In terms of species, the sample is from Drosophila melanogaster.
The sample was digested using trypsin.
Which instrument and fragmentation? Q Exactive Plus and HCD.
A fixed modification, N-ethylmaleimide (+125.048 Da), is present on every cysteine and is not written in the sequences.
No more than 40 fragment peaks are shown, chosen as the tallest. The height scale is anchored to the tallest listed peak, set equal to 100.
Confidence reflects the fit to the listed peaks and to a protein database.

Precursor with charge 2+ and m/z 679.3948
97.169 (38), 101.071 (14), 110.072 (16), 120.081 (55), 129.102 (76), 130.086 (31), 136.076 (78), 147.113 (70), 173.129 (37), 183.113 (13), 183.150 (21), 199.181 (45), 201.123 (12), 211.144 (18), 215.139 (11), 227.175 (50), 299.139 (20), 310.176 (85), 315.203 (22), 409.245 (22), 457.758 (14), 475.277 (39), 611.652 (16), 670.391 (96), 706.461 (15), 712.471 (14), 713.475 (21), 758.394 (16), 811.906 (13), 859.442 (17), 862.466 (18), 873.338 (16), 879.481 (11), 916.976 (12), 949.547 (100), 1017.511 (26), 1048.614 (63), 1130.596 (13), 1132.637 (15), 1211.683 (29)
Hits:
1) (ac)-ALRLPLQDVYK, probability 0.40
Neutral mass: 1356.775 Da
Matched peaks: 101.071 (Q immonium); 129.102 (y1-H2O); 130.086 (y1-NH3); 136.076 (Y immonium); 147.113 (y1); 183.150 (internal-LP-CO); 211.144 (internal-LP); 310.176 (y2); 409.245 (y3); 475.277 (b8++); 670.391 (precursor-H2O++); 706.461 (b6); 862.466 (y7); 949.547 (b8); 1048.614 (b9); 1211.683 (b10)